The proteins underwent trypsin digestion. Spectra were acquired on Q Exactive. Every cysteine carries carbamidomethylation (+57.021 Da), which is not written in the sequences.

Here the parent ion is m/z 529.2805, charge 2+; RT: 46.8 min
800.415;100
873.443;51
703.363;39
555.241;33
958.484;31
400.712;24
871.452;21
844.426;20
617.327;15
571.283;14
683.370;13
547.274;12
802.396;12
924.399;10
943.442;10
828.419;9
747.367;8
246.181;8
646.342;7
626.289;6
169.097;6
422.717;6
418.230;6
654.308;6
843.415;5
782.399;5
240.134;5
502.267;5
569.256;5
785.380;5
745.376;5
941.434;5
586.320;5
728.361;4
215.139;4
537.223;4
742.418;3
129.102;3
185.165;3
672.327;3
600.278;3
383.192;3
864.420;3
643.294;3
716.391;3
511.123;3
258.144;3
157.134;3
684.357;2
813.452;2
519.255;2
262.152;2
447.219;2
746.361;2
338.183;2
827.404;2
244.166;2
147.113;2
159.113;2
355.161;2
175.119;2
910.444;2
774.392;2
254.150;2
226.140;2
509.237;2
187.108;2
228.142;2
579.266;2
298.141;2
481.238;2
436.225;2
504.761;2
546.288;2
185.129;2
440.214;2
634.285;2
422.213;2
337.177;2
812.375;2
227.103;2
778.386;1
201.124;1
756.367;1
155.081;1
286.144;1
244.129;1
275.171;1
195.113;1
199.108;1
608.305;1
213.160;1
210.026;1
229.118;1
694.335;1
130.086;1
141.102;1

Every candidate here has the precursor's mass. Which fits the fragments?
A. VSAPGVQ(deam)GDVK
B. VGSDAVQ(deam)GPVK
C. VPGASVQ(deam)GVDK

A, peptide VSAPGVQ(deam)GDVK. How many b and y ions match? 13 for A, 5 for B and 6 for C.

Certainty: 98%
Marked peaks:
- y1-H2O, 129.102
- y1-NH3, 130.086
- y1, 147.113
- int(PG), 155.081
- a2, 159.113
- b2-H2O, 169.097
- b2, 187.108
- int(VQ(deam)-CO), 201.124
- int(VQ(deam)), 229.118
- b3-H2O, 240.134
- y2, 246.181
- int(PGV), 254.150
- b3, 258.144
- int(PGVQ(deam)), 383.192
- y8^2+, 400.712
- y4, 418.230
- int(PGVQ(deam)G), 440.214
- y5, 547.274
- int(PGVQ(deam)GD), 555.241
- y6, 646.342
- y7, 703.363
- y8-H2O, 782.399
- y8, 800.415
- b9, 812.375
- y9, 871.452
- y10, 958.484